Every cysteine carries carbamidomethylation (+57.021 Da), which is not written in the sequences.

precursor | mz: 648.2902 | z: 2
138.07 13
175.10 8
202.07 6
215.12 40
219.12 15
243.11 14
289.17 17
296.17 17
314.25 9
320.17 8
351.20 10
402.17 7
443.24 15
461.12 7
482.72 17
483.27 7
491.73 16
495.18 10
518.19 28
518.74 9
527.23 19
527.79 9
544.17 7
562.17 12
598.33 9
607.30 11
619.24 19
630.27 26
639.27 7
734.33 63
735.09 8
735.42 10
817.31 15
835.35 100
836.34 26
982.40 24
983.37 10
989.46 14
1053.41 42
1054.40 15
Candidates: {"EIAM(+15.99)TN(+0.98)GCINR": "99%"}
Mods: oxidation on M4 and deamidation on N6
Calculated monoisotopic mass: 1294.5646 Da
Bond coverage: 8 of 10
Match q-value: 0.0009
Taxon: Mus musculus
Fragment assignments:
175.10  y1
215.12  a2
243.11  b2
289.17  y2
296.17  b3-H2O
314.25  b3
402.17  y3
443.24  b4-H2O
461.12  b4
482.72  y8-H2O 2+
491.73  y8 2+
518.19  y9-H2O 2+
527.23  y9 2+
562.17  y4 or b5
619.24  y5
639.27  parent-H2O 2+
734.33  y6
817.31  y7-H2O
835.35  y7
836.34  y7 isotope
982.40  y8
983.37  y8 isotope
989.46  b9-H2O
1053.41  y9
1054.40  y9 isotope

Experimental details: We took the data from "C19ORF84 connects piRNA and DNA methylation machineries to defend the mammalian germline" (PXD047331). Derived from Mus musculus. Proteins were digested with trypsin. Data were collected with HCD fragmentation on Orbitrap Fusion Lumos. MS2 resolution: low (0.5 m/z tolerance).